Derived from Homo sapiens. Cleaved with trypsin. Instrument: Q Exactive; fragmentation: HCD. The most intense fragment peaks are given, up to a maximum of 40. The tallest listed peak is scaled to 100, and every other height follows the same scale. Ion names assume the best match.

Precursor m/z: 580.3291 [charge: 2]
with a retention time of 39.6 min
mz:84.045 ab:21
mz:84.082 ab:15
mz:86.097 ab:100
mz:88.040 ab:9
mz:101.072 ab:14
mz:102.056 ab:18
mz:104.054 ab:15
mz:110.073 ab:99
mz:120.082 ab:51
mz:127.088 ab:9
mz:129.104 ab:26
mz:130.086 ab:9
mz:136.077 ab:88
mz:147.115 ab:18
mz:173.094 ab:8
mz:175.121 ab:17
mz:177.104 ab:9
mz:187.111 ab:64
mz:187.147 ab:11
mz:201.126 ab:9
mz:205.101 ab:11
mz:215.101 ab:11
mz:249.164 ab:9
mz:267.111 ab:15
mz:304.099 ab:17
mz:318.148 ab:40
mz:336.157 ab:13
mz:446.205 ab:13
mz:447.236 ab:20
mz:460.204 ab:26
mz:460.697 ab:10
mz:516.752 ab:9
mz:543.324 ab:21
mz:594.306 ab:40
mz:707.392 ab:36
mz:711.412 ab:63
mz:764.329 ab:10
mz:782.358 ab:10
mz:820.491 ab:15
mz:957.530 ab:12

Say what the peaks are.
y1 +K = 147.115 | y5 = 543.324 | y7 +PA = 711.412 | b2 +AT = 173.094 | b3 +Y = 336.157 | y1-H2O = 129.104 | y1-NH3 = 130.086 | b3-H2O = 318.148 | imm. E-H2O = 84.045 | imm. K-NH3 = 84.082 | imm. L/I = 86.097 | imm. E = 102.056 | imm. Y = 136.077

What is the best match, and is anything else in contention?
ATYLPAPEGLK
Conf.: confident

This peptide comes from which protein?
Tenascin (TNC, P24821), residues 709 to 719.

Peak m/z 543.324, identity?
Peak at m/z 543.324, assigned y5: the last 5 residues (PEGLK), charge 1+.